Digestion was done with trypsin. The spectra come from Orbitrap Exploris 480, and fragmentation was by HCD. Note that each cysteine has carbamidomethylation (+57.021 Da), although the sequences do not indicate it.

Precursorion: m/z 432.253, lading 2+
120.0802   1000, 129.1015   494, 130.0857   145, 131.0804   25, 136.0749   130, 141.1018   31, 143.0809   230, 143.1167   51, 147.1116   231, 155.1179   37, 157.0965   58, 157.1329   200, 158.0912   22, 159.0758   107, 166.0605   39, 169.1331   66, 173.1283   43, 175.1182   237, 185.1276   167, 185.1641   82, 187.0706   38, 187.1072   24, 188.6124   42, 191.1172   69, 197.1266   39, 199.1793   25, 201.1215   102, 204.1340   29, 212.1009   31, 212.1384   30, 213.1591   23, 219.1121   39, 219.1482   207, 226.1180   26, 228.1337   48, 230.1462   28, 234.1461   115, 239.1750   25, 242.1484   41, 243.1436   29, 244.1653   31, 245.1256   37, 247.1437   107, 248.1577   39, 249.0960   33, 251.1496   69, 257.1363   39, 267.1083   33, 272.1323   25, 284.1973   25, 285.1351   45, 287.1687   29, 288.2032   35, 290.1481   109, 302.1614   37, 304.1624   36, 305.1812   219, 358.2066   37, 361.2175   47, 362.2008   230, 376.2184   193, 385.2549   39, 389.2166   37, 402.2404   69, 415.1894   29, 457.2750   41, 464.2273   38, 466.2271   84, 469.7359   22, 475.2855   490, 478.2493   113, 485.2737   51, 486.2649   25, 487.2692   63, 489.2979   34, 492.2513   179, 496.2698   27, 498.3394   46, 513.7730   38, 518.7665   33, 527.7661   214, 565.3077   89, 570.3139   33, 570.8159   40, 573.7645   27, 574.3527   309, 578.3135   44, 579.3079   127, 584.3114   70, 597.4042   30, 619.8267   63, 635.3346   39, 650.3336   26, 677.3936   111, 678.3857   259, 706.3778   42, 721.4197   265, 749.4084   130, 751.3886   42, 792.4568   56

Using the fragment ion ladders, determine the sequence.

Neutral mass 862.491 Da (precursor m/z 432.253, 2+).

y ions, from the C-terminus, starting at water plus a proton (19.018):
y1 147.1116: +128.0938 = K
y2 234.1461: +87.0345 = S
y3 305.1812: +71.0351 = A
y4 362.2008: +57.0196 = G
y5 475.2855: +113.0847 = L/I
y6 574.3527: +99.0672 = V
y7 721.4197: +147.0670 = F
y8 792.4568: +71.0371 = A
The gap from the last y ion to the whole peptide (MH+) is 71.04, which corresponds to A

Reading from the N-terminal end, the b series starts at a proton (1.007):
b2 143.0809: +142.0736 = tentatively A + A
b3 290.1481: +147.0672 = F
b4 389.2166: +99.0685 = V

The match is AAFVLGASK (calculated mass 862.491 Da). The ladders do not distinguish L from I.

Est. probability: 99%
Ions assigned: 147.1116 y1, 234.1461 y2, 305.1812 y3, 362.2008 y4, 475.2855 y5, 574.3527 y6, 721.4197 y7, 361.2175 y7^2, 792.4568 y8, 143.0809 b2, 290.1481 b3, 389.2166 b4, 129.1015 y1-18, 130.0857 y1-17, 287.1687 y3-18, 457.2750 y5-18, 242.1484 int LGA, 120.0802 F immonium